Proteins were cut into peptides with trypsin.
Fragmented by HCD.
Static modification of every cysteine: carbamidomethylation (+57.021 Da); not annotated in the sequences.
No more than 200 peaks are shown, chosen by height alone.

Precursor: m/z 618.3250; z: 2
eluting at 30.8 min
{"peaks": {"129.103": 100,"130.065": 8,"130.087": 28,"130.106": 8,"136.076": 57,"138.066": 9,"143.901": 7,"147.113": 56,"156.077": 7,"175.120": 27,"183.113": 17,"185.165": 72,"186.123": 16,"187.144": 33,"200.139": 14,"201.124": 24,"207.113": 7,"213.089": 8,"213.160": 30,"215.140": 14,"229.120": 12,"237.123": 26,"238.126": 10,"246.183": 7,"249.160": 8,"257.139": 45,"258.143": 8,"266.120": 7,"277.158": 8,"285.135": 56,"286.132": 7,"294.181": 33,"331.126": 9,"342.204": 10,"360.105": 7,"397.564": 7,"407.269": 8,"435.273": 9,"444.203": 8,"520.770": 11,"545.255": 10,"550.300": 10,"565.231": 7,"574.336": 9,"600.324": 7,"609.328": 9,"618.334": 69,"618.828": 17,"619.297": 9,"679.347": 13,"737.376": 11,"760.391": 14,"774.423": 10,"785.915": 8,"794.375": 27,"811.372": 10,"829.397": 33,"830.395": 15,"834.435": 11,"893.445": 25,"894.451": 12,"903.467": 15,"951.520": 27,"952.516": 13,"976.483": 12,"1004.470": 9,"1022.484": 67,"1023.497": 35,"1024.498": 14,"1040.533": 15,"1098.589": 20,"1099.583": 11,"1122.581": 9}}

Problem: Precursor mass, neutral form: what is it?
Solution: Take the m/z, subtract 1.00728, multiply what remains by 2, and you get 1234.635 Da.

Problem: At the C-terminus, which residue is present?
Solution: Lysine, symbol K.

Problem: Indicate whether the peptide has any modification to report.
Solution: Negative.

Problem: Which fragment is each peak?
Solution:
129.103 y1-H2O
130.087 y1-NH3
130.106 y1-H2O isotope
147.113 y1
257.139 a2
258.143 a2 isotope
277.158 y2-NH3
285.135 b2
294.181 y2
331.126 int. TND
407.269 y3
600.324 b5
609.328 precursor-H2O^2+
737.376 y6
811.372 b7-H2O
829.397 b7
830.395 b7 isotope
951.520 y8
952.516 y8 isotope
1098.589 y9

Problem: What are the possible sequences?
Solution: HFTLTNDIFK
Chance of being right: 0.99

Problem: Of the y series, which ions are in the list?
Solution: y1, y2, y3, y6, y8 and y9.

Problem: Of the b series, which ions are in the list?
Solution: b2, b5 and b7.

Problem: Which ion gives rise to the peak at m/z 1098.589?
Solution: For m/z 1098.589, the assignment is y9: the last 9 residues (FTLTNDIFK), charge 1+.